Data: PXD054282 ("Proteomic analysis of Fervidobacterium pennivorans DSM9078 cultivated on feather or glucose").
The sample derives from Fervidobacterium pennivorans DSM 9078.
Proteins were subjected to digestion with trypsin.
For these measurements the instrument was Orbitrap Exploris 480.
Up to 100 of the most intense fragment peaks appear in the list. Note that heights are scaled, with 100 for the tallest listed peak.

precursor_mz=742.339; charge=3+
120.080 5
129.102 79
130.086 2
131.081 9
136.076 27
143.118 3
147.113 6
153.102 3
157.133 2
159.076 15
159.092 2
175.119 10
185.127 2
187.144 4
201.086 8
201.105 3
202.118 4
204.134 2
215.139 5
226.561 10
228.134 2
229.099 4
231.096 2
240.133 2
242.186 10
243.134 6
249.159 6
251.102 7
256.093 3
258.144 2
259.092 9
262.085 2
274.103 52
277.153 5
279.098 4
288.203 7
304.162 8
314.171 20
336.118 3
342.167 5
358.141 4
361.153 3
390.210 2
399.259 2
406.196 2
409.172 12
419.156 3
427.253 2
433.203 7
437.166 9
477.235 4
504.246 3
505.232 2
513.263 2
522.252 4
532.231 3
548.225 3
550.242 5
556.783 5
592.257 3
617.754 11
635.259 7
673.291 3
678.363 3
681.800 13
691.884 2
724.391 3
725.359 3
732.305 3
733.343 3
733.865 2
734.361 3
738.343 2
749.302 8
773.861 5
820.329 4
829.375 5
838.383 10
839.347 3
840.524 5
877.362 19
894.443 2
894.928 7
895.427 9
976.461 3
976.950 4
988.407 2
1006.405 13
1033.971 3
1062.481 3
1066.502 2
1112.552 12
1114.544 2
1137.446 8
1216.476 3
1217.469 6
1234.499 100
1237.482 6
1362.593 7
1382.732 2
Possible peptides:
- TGDYLEALKPMEGANSDEER | very strong, 99%
Chemical formula: C92H145N25O37S; Matched intensity: 67%; Protein match: Uncharacterized protein (Ferpe_0003, H9U9H3); Residues: 88-107; Species: Fervidobacterium pennivorans; Measured neutral mass: 2223.995 Da; Order not fixed by the main ion series: G13-A14
Labelled peaks: 175.119 y1 | 304.162 y2 | 433.203 y3 | 548.225 y4 | 635.259 y5 | 749.302 y6 | 877.362 y8 | 1006.405 y9 | 1137.446 y10 | 1234.499 y11 | 617.754 y11^2 | 1362.593 y12 | 681.800 y12^2 | 738.343 y13^2 | 773.861 y14^2 | 838.383 y15^2 | 894.928 y16^2 | 976.461 y17^2 | 1033.971 y18^2 | 1062.481 y19^2 | 159.076 b2 | 274.103 b3 | 437.166 b4 | 1217.469 y11-NH3 | 673.291 y12-NH3^2 | 829.375 y15-H2O^2 | 256.093 b3-H2O | 419.156 b4-H2O | 131.081 a2 | 409.172 a4 | 157.133 internal-AL-CO | 185.127 internal-AL | 201.086 internal-EA | 201.105 internal-PM-CO | 215.139 internal-LE-CO | 229.099 internal-PM | 231.096 internal-EE-CO | 242.186 internal-LK | 243.134 internal-LE | 249.159 internal-YL-CO | 251.102 internal-DY-CO | 259.092 internal-EE | 277.153 internal-YL | 279.098 internal-DY | 314.171 internal-LEA | 336.118 internal-GDY | 358.141 internal-PME | 406.196 internal-YLE | 427.253 internal-LEAL | 477.235 internal-YLEA | 136.076 imm(Y) | 895.427 y16^2 iso1